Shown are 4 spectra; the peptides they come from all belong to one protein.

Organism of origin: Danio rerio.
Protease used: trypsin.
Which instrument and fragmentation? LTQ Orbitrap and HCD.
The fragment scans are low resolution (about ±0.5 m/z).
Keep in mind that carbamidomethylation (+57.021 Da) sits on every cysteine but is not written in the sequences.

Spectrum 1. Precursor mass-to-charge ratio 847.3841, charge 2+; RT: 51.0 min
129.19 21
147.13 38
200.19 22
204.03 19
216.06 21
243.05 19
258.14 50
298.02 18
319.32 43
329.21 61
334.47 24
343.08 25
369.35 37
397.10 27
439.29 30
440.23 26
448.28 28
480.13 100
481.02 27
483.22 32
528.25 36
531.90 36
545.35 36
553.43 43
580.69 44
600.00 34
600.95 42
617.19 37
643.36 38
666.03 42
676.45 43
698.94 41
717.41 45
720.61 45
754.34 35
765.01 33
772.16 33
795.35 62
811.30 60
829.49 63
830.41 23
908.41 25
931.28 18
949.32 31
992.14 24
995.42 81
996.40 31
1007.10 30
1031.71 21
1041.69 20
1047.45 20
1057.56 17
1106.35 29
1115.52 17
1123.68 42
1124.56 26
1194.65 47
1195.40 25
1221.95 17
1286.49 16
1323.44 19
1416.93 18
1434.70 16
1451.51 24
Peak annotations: y1 = 147.13, y2 = 204.03, y3 = 319.32, y4 = 448.28, y7 = 795.35, y8 = 908.41, y9 = 995.42, y10 = 1123.68, y11 = 1194.65, y12 = 1323.44, y13 = 1451.51, b2 = 243.05, b10 = 1115.52, y1-H2O = 129.19, y10-NH3 = 1106.35, y13-NH3 = 1434.70, b4-NH3 = 483.22, a3 = 343.08, b5-H2O or y10-H2O++ = 553.43, y9 M+1 = 996.40, y10 M+1 = 1124.56
Leading candidate: IEQEAQSLESMEDGK [near certain, 99%]

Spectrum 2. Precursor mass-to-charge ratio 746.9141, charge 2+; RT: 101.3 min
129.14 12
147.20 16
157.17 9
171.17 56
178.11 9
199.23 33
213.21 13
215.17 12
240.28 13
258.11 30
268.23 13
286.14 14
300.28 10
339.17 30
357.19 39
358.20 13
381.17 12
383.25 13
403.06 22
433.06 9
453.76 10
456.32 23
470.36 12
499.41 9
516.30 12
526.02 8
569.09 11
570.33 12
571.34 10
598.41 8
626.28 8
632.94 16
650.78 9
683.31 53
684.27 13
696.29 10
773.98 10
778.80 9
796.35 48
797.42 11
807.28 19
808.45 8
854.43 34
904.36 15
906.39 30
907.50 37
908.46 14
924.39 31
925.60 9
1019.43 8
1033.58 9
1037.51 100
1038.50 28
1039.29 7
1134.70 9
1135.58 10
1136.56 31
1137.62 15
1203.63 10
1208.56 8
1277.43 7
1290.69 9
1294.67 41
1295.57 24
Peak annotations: y1 = 147.20, y3 = 381.17, y5 = 626.28, y6 = 683.31, y7 = 796.35, y8 = 924.39, y9 = 1037.51, y10 = 1136.56, y12 = 1294.67, b2 = 199.23, b3 = 286.14, b4 = 357.19, b5 = 456.32, y1-H2O = 129.14, y9-H2O = 1019.43, b3-H2O = 268.23, b4-H2O = 339.17, a2 = 171.17, a3 = 258.11, b4 M+1 = 358.20, y6 M+1 = 684.27, y7 M+1 = 797.42, y9 M+1 = 1038.50, y10 M+1 = 1137.62, y12 M+1 = 1295.57
Leading candidate: VVSAVLQLGNMSFK [near certain, 99%]

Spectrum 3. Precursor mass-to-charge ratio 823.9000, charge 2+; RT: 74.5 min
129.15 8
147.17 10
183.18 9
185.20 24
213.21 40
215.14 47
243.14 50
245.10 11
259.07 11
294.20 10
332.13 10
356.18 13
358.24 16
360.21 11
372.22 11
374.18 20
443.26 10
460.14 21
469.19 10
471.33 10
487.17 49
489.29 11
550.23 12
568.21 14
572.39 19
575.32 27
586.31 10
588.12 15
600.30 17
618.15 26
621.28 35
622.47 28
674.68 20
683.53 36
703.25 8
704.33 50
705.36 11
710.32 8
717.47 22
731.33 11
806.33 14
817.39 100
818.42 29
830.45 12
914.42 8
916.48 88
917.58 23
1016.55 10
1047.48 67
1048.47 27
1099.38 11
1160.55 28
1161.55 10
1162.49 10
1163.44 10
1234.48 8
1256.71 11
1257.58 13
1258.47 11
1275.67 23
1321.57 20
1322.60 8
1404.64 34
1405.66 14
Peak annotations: y1 = 147.17, y3 = 332.13, y4 = 460.14, y5 = 575.32, y6 = 704.33, y7 = 817.39, y8 = 916.48, y9 = 1047.48, y10 = 1160.55, y11 = 1275.67, y12 = 1404.64, b2 = 243.14, b3 = 372.22, b4 = 487.17, b5 = 600.30, b6 = 731.33, b7 = 830.45, y1-H2O = 129.15, y4-NH3 = 443.26, y11-H2O = 1257.58, b4-H2O = 469.19, a2 = 215.14, a6 = 703.25, y6 M+1 = 705.36, y7 M+1 = 818.42, y8 M+1 = 917.58, y9 M+1 = 1048.47, y10 M+1 = 1161.55, y11-H2O M+1 = 1258.47, y12 M+1 = 1405.66
Leading candidate: IEEDLMVIEDQNAK [near certain, 99%]

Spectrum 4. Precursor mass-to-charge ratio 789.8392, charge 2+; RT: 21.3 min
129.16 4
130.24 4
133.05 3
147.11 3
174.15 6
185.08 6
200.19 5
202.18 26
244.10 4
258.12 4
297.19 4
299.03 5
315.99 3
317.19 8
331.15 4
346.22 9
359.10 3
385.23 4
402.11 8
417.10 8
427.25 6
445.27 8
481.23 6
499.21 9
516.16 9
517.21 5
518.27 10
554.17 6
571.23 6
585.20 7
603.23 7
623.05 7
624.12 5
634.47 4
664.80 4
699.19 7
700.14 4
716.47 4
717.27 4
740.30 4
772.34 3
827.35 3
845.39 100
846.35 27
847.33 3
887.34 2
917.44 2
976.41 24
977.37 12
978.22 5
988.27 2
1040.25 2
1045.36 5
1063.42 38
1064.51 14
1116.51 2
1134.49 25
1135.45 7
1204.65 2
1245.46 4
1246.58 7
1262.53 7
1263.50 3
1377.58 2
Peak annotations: y1 = 147.11, y3 = 346.22, y5 = 518.27, y8 = 845.39, y9 = 976.41, y10 = 1063.42, y11 = 1134.49, y12 = 1262.53, y13 = 1377.58, b2 = 202.18, b3 = 317.19, b4 = 445.27, b5 = 516.16, b6 = 603.23, y1-H2O = 129.16, y2-NH3 = 258.12, y8-H2O = 827.35, y10-H2O = 1045.36, y11-H2O = 1116.51, y12-NH3 = 1245.46, b2-NH3 = 185.08, b3-H2O = 299.03, b4-H2O = 427.25, b5-NH3 = 499.21, b6-H2O = 585.20, b7-NH3 = 717.27, a2 = 174.15, y8 M+1 = 846.35, y9 M+1 = 977.37, y10 M+1 = 1064.51, y11 M+1 = 1135.45, y12 M+1 = 1263.50
Leading candidate: NSDQASMPDDTAAQK [near certain, 99%]

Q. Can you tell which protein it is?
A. Myosin-9a isoform X1 (myh9a, A0A8M2BD16).